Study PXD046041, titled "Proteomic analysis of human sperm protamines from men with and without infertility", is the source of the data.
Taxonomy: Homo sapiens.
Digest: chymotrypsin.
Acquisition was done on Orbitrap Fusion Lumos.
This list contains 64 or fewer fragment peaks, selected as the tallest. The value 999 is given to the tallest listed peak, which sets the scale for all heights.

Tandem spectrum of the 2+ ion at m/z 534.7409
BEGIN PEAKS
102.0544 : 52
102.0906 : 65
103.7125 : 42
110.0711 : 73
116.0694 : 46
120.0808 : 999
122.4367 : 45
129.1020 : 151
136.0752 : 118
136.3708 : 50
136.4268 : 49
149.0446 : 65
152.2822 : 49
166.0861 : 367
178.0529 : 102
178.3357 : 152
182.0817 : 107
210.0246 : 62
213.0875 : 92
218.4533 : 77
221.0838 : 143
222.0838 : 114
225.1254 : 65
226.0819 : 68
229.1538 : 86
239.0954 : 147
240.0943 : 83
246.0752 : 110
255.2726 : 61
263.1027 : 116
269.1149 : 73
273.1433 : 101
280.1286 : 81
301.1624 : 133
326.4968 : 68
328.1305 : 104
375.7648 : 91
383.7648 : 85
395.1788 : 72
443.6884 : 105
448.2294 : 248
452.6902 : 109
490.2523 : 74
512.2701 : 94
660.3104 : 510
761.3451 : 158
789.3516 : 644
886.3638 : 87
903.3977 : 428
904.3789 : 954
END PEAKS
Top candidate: GSRFPDENF - 99%
Backbone bonds with an ion: 6 of 8 | Source protein: Peptidyl-prolyl cis-trans isomerase F, mitochondrial (PPIF, P30405) | Neutral mass: 1067.467 Da
Assigned peaks:
* 102.0544 = E immonium
* 120.0808 = F immonium
* 166.0861 = y1
* 213.0875 = internal-PD
* 263.1027 = y2-17
* 273.1433 = b5^2+
* 280.1286 = y2
* 301.1624 = b3
* 395.1788 = b7^2+
* 443.6884 = b8-17^2+
* 448.2294 = b4
* 660.3104 = b6
* 789.3516 = b7
* 886.3638 = b8-17
* 903.3977 = b8